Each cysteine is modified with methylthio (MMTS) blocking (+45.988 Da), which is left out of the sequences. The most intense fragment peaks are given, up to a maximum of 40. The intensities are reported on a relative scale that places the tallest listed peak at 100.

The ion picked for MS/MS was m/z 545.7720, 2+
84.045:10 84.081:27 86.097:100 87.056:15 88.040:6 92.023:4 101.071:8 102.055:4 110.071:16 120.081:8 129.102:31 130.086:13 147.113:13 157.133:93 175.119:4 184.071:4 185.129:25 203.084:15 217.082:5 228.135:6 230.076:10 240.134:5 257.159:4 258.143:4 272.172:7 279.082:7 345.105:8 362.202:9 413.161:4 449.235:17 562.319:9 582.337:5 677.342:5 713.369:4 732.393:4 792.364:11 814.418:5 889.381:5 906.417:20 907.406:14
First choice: ALNDDISSQK
Confidence: high
Matched intensity: 80%; Bonds covered: 7 of 9; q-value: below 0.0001; Protein: LOW QUALITY PROTEIN: microtubule-actin cross-linking factor 1, isoforms 1/2/3/5 (LOC103512109, A0A3Q0J321); Protein positions: 6650-6659; Species: Diaphorina citri; Measured neutral mass: 1089.529 Da; Order not fixed by the main ion series: A1-L2, S8-Q9
Peak assignments: 84.05 -> imm Q-NH3 | 84.08 -> imm K-NH3 | 86.10 -> imm L/I | 87.06 -> imm N | 88.04 -> imm D | 101.07 -> imm Q | 129.10 -> y1-H2O | 130.09 -> y1-NH3 | 147.11 -> y1 | 157.13 -> a2 | 185.13 -> b2 | 228.14 -> LN internal | 230.08 -> ND internal | 257.16 -> y2-H2O | 258.14 -> y2-NH3 | 345.11 -> NDD internal | 362.20 -> y3 | 449.24 -> y4 | 562.32 -> y5 | 677.34 -> y6 | 792.36 -> y7 | 889.38 -> y8-NH3 | 906.42 -> y8

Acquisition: The sample material stems from Diaphorina citri. Proteolysis was carried out with trypsin. These spectra were measured on Q Exactive.